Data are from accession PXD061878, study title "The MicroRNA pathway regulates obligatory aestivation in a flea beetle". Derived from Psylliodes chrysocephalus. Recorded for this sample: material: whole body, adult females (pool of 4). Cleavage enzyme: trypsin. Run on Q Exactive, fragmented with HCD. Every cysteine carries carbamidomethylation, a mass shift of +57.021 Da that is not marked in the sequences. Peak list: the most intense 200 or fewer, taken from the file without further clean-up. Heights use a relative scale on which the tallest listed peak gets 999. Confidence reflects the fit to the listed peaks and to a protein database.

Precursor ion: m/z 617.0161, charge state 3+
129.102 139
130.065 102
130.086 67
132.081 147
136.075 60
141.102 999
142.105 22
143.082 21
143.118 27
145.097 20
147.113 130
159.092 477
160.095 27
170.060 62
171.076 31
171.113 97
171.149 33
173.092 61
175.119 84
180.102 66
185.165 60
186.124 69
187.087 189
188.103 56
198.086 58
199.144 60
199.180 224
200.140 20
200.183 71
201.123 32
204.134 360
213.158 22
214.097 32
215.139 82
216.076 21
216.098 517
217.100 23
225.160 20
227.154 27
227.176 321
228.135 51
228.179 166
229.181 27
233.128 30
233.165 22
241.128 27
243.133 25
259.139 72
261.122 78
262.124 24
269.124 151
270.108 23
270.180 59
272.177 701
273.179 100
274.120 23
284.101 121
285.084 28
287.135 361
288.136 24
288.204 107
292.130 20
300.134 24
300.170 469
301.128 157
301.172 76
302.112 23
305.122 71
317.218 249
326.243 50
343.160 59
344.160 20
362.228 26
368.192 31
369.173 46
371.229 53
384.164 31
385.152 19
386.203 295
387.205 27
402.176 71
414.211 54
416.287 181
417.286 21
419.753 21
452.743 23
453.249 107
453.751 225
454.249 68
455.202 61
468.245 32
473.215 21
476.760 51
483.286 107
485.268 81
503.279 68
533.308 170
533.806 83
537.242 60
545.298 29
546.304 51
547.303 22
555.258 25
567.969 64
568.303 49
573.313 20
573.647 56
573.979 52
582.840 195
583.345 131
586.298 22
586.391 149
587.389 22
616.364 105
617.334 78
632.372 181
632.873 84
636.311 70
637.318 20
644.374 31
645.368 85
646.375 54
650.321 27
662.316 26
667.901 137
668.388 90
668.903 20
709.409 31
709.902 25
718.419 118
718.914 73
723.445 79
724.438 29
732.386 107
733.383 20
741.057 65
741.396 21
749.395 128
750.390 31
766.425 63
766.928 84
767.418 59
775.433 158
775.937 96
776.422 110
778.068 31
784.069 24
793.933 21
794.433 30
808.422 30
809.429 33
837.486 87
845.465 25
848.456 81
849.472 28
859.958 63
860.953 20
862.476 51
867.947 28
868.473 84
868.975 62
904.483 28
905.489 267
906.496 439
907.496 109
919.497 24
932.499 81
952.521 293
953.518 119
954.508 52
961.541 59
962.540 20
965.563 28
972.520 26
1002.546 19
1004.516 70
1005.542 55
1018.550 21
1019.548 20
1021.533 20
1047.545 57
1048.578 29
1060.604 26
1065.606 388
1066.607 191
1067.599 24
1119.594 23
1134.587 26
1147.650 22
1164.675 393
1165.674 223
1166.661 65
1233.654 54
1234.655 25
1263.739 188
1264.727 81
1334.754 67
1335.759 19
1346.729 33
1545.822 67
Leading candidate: IWNTAVVIDNHGIVLGK
Match confidence: almost certain
Modifications: none
Matched intensity: 54%
Organism: Psylliodes chrysocephalus
Measured neutral mass: 1848.026 Da
Order not fixed by the main ion series: G12-I13
Interpreted peaks:
- y1-H2O, 129.10
- y1-NH3, 130.09
- internal-AV-CO, 143.12
- internal-TA-CO, 145.10
- y1, 147.11
- imm W, 159.09
- imm W isotope, 160.10
- internal-AV, 171.11
- internal-VV-CO, 171.15
- internal-TA, 173.09
- internal-VI-CO, 185.17
- y2-H2O, 186.12
- internal-NT-CO, 188.10
- internal-NT-H2O, 198.09
- internal-VV, 199.14
- y2, 204.13
- internal-VI, 213.16
- internal-NT, 216.10
- internal-NT isotope, 217.10
- internal-NTA-H2O, 269.12
- internal-AVV, 270.18
- a2, 272.18
- a2 isotope, 273.18
- internal-NTA, 287.14
- internal-NTA isotope, 288.14
- b2, 300.17
- internal-WN, 301.13
- b2 isotope, 301.17
- y3, 317.22
- internal-IVL, 326.24
- internal-IDN, 343.16
- internal-IDN isotope, 344.16
- y7++, 362.23
- internal-TAVV, 371.23
- internal-WNT-H2O, 384.16
- internal-NTAV, 386.20
- internal-NTAV isotope, 387.21
- internal-WNT, 402.18
- b3, 414.21
- y4, 416.29
- y4 isotope, 417.29
- y9-NH3++, 468.25
- internal-WNTA, 473.22
- y9++, 476.76
- y10++, 533.31
- y10++ isotope, 533.81
- y11++, 582.84
- y11++ isotope, 583.35
- b5, 586.30
- y6, 586.39
- y6 isotope, 587.39
- y12++, 632.37
- y12++ isotope, 632.87
- y13++, 667.90
- y14-H2O++, 709.41
- y14-NH3++, 709.90
- y14++, 718.42
- y14++ isotope, 718.91
- y7, 723.45
- b7-H2O, 766.43
- b7-NH3, 767.42
- y15++, 775.43
- y15++ isotope, 775.94
- y8, 837.49
- y16-NH3++, 859.96
- y16++, 868.47
- y16++ isotope, 868.98
- y9, 952.52
- y9 isotope, 953.52
- y10-NH3, 1048.58
- y10, 1065.61
- y10 isotope, 1066.61
- y11-NH3, 1147.65
- y11, 1164.68
- y11 isotope, 1165.67
- y12, 1263.74